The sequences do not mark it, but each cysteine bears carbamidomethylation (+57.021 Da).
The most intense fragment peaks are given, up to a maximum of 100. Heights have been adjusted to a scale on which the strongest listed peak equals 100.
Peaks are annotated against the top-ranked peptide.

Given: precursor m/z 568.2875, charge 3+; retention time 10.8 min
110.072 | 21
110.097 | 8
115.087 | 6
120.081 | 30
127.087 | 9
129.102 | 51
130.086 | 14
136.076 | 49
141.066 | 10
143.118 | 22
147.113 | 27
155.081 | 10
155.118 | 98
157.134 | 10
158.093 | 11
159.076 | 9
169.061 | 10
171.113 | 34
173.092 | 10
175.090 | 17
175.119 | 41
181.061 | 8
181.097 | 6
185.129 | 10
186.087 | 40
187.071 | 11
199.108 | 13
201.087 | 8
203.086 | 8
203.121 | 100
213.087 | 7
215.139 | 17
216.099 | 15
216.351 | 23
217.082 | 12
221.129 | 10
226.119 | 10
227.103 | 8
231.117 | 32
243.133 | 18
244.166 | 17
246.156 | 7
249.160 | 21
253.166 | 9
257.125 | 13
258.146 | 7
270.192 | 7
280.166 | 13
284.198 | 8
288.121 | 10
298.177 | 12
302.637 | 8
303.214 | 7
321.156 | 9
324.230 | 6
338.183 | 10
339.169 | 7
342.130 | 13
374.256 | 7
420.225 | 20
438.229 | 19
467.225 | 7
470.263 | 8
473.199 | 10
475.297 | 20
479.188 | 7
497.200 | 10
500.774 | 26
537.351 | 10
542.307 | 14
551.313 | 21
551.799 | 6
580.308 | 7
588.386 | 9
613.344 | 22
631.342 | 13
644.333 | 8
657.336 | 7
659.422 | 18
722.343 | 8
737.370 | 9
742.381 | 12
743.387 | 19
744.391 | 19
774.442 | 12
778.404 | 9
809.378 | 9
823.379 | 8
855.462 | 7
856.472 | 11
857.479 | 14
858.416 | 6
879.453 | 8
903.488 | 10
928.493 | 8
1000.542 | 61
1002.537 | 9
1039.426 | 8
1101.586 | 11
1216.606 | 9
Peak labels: 147.113: y_1 +K | 303.214: y_2 +R | 374.256: y_3 +A | 475.297: y_4 +T | 588.386: y_5 +L | 659.422: y_6 +A | 774.442: y_7 +D | 903.488: y_8 +E | 1000.542: y_9 +P | 500.774: y_9++ | 1101.586: y_10 +T | 1216.606: y_11 +D | 644.333: y_12++ +A | 231.117: b_2 +VM | 129.102: y_1-H2O | 130.086: y_1-NH3 | 203.121: a_2 | 257.125: internal-ANA | 288.121: internal-ADT | 342.130: internal-PED
Likeliest peptide: VMANADTPEDALTARK
Match probability: 99%
Modified residues: none; Molecular formula: C70H119N21O26S; Bonds covered: 13 of 15; Neutral mass: 1701.841 Da; Order taken from the database: V1-M2, A3-N4

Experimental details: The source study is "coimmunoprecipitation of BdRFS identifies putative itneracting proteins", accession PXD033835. This one is from Brachypodium distachyon. The sample: material: leaf; health: healthy; extract: co-immunoprecipitation eluate, in-gel trypsin digest. The protease here was trypsin. The measurements used Q Exactive HF as the mass spectrometer and HCD for fragmentation.